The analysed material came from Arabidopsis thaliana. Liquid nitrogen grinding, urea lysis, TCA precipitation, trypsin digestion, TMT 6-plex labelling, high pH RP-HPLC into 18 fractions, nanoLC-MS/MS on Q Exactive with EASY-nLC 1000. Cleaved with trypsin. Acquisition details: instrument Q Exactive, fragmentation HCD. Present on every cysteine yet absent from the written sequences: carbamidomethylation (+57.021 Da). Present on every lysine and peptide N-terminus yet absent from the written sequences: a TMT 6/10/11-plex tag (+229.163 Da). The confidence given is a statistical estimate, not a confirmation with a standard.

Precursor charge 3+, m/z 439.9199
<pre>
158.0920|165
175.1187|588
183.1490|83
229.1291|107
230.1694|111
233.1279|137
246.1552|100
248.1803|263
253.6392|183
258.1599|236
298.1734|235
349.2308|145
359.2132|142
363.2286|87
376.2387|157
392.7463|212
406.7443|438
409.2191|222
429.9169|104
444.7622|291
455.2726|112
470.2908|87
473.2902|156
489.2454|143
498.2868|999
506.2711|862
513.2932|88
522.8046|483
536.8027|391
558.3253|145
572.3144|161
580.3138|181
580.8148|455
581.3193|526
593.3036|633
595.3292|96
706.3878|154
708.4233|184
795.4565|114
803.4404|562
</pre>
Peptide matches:
1. ERPLSPYAR 0.99
Formula: C56[13C]4H97N16[15N]O16
Monoisotopic mass: 1316.7404 Da
Cleavages seen: 8 of 8
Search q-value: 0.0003
Observed mass: 1316.738 Da
Order not shown by the fragments: none
Peak labels:
| m/z | ion |
|---|---|
| 175.1187 | y1 |
| 246.1552 | y2 |
| 409.2191 | y3 |
| 506.2711 | y4 |
| 253.6392 | y4^2+ |
| 593.3036 | y5 |
| 706.3878 | y6 |
| 803.4404 | y7 |
| 359.2132 | b1 |
| 258.1599 | b2^2+ |
| 363.2286 | b4^2+ |
| 406.7443 | b5^2+ |
| 455.2726 | b6^2+ |
| 536.8027 | b7^2+ |
| 158.0920 | y1-NH3 |
| 229.1291 | y2-NH3 |
| 489.2454 | y4-NH3 |
| 498.2868 | b2-NH3 |
| 298.1734 | b3-NH3^2+ |
| 708.4233 | b4-NH3 |
| 795.4565 | b5-NH3 |
| 230.1694 | cleaved tag |